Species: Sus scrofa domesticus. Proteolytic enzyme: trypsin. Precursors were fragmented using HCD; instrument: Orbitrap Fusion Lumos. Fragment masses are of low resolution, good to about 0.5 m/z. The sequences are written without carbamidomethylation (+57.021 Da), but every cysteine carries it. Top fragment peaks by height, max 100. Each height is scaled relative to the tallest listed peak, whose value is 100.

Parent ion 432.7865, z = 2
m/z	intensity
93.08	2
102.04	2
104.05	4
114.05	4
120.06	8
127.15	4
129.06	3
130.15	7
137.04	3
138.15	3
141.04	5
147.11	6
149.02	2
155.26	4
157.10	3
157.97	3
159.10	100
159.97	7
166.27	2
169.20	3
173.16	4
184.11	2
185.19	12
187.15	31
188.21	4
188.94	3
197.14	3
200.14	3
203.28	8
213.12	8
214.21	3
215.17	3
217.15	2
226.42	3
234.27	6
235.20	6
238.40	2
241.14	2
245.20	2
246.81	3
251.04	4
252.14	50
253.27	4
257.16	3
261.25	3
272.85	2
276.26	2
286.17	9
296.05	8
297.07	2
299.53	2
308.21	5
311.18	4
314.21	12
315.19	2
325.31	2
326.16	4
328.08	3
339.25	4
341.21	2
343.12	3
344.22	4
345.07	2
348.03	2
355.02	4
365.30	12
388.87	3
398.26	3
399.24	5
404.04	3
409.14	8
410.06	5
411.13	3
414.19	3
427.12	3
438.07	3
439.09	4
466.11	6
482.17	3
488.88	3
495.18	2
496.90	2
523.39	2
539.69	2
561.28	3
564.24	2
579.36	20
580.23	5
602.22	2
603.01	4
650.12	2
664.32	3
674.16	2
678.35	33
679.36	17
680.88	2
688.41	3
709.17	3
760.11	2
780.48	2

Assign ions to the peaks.
a2 = 159.10; b2 = 187.15; y2 = 252.14; b3 = 286.17; y3 = 365.30; b4 = 399.24; y5 = 579.36; y5 M+1 = 580.23; y6 = 678.35; y6 M+1 = 679.36

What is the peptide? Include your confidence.
#1 SVVLTIPK(+8) 99%

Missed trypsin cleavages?
No, none.

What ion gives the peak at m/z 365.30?
m/z 365.30 is identified as y3, representing the last 3 residues (IPK), charge 1+.

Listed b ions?
b2, b3 and b4.

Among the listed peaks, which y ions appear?
y2, y3, y5 and y6.